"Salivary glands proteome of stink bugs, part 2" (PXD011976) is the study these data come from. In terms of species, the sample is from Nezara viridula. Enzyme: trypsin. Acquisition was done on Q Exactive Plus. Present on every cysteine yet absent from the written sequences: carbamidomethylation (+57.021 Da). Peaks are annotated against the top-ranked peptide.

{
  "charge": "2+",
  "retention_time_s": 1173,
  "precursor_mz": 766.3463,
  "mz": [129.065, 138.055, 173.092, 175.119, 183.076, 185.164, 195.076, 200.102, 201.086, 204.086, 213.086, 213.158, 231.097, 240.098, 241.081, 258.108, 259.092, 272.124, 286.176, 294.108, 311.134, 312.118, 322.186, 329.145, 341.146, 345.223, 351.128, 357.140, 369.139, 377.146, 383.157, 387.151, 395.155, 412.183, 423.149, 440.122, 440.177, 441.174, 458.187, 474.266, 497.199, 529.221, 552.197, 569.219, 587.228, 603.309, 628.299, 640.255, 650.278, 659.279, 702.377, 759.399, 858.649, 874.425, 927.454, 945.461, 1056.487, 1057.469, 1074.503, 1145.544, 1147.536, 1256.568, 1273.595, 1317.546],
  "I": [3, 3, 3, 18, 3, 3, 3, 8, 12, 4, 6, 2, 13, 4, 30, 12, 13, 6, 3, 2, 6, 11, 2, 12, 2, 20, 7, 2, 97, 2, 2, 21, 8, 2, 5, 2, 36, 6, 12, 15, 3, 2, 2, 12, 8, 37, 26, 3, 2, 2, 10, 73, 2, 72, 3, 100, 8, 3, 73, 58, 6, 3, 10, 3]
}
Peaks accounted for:
173.092 AE-CO internal
175.119 y1
183.076 AE-H2O internal
200.102 QA internal
201.086 AE internal
231.097 a2
240.098 EQ-H2O internal
241.081 b2-H2O
258.108 EQ internal
259.092 b2
272.124 AEA internal
311.134 EQA-H2O internal
329.145 EQA internal
345.223 y3
369.139 b3-H2O
387.151 b3
440.177 b4-H2O
458.187 b4
474.266 y4
569.219 b5-H2O
587.228 b5
603.309 y5
628.299 y12-H2O++
640.255 b6-H2O
702.377 y6
759.399 y7
874.425 y8
927.454 y9-H2O
945.461 y9
1056.487 y10-H2O
1057.469 y10-NH3
1074.503 y10
1145.544 y11
1256.568 y12-NH3
1273.595 y12
Possible peptides:
* EEQAEADGVEEGIR - high, 99%
Modifications: none
Error: -1.1 ppm
Explained intensity: 89%
Cleavages seen: 11 of 13
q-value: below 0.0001
Taxon: Nezara viridula
Precursor neutral mass: 1530.678 Da